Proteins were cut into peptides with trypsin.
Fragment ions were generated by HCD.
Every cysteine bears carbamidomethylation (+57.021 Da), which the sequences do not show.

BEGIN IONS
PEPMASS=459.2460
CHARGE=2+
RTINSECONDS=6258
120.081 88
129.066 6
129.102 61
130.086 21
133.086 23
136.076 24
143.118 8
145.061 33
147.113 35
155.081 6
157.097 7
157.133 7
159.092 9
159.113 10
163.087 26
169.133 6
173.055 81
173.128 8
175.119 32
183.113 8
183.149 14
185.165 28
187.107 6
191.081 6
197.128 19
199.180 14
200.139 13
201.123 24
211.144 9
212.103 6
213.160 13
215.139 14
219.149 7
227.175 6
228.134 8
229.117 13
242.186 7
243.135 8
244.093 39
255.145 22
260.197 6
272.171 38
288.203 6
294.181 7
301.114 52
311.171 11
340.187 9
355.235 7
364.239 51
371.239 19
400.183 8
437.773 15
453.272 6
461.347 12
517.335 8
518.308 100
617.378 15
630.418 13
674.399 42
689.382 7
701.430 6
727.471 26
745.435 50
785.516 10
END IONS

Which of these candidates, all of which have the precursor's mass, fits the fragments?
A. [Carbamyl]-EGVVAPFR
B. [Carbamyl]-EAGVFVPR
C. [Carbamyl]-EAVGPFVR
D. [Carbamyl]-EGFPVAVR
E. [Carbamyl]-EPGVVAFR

Answer B: [Carbamyl]-EAGVFVPR.

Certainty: fairly confident
Fragment matches: 175.119 = y1 | 272.171 = y2 | 371.239 = y3 | 518.308 = y4 | 617.378 = y5 | 674.399 = y6 | 745.435 = y7 | 173.055 = b1 | 244.093 = b2 | 301.114 = b3 | 400.183 = b4 | 255.145 = y2-NH3 | 145.061 = a1 | 129.066 = AG internal | 129.102 = GV-CO internal | 157.097 = GV internal | 169.133 = VP-CO internal | 197.128 = VP internal | 228.134 = AGV internal | 120.081 = imm(F)